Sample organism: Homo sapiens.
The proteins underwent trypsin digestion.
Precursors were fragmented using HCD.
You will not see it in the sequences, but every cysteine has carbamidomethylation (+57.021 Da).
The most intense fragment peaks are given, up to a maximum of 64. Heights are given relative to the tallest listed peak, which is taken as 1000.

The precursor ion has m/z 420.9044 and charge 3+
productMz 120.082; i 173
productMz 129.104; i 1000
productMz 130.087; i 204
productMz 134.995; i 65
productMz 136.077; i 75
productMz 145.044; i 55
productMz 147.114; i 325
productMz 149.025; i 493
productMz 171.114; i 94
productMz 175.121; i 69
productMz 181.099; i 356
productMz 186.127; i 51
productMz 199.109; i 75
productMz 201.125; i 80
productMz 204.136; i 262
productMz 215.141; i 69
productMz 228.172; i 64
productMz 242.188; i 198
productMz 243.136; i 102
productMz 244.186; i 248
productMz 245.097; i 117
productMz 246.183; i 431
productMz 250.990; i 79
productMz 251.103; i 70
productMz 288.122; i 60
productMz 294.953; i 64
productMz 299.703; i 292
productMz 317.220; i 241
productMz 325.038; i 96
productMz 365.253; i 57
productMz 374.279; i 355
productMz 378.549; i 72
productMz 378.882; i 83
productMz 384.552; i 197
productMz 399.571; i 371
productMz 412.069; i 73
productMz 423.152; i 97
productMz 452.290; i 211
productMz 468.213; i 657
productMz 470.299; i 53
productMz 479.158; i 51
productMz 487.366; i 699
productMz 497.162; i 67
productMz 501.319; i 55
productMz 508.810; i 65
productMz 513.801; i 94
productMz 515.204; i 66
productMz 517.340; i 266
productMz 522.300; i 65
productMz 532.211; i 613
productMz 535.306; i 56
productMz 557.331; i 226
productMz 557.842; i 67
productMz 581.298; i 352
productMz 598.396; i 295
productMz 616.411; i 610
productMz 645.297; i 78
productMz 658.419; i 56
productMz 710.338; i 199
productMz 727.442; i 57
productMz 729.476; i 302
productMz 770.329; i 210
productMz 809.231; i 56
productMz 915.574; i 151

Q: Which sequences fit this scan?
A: M[Oxidation]PTGEIEIKVK, probability 99%

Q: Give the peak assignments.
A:
129.10 y1-H2O
130.09 y1-NH3
147.11 y1
181.10 b2-CH4SO
228.17 y2-H2O
244.19 y4^2
245.10 b2
246.18 y2
288.12 int. TGE
299.70 y5-H2O^2
365.25 y6^2
374.28 y3
399.57 precursor-CH4SO^3
468.21 b5-CH4SO
470.30 int. EIKV
487.37 y4
508.81 y9^2
532.21 b5
557.33 y10^2
581.30 b6-CH4SO
598.40 y5-H2O
616.41 y5
645.30 b6
710.34 b7-CH4SO

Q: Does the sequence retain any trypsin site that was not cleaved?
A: Total missed: 1 (after K9).

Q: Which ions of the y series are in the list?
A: y1, y2, y3, y4, y5, y6, y9 and y10.

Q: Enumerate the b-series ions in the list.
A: b2, b5 and b6.